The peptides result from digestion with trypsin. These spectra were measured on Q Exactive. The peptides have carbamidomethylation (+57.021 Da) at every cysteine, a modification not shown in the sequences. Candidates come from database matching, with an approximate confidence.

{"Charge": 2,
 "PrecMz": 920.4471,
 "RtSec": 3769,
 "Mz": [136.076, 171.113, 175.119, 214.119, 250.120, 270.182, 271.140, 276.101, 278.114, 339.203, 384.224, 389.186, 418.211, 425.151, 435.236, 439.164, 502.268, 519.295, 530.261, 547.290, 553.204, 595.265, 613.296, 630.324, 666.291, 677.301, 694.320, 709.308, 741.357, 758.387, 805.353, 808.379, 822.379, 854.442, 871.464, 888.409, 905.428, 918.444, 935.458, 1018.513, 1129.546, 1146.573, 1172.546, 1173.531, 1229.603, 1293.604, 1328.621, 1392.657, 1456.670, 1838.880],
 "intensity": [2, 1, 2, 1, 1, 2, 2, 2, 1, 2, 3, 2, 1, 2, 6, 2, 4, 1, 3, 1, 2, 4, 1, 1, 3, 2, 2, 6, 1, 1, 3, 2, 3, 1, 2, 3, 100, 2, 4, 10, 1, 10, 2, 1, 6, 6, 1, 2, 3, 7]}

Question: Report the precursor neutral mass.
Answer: 1838.880 Da = 2 × (m/z − 1.00728).

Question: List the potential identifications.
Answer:
1. LGVNYM[+15.9949]QIPVNCPYR, 0.99

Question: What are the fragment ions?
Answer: 175.119 = y(1), 435.236 = y(3), 595.265 = y(4), 709.308 = y(5), 808.379 = y(6), 905.428 = y(7), 1018.513 = y(8), 1146.573 = y(9), 1293.604 = y(10), 1456.670 = y(11), 171.113 = b(2), 270.182 = b(3), 384.224 = b(4), 547.290 = b(5), 694.320 = b(6), 822.379 = b(7), 935.458 = b(8), 418.211 = y(3)-NH3, 888.409 = y(7)-NH3, 1129.546 = y(9)-NH3, 1229.603 = y(10)-CH4SO, 530.261 = b(5)-NH3, 630.324 = b(6)-CH4SO, 677.301 = b(6)-NH3, 758.387 = b(7)-CH4SO, 805.353 = b(7)-NH3, 871.464 = b(8)-CH4SO, 918.444 = b(8)-NH3, 519.295 = a(5), 214.119 = VN internal, 250.120 = NY-CO internal, 271.140 = GVN internal, 276.101 = M[+15.9949]Q internal, 278.114 = NY internal, 339.203 = QIP internal, 389.186 = M[+15.9949]QI internal, 425.151 = NYM[+15.9949] internal, 439.164 = YM[+15.9949]Q internal, 553.204 = NYM[+15.9949]Q internal, 136.076 = immonium Y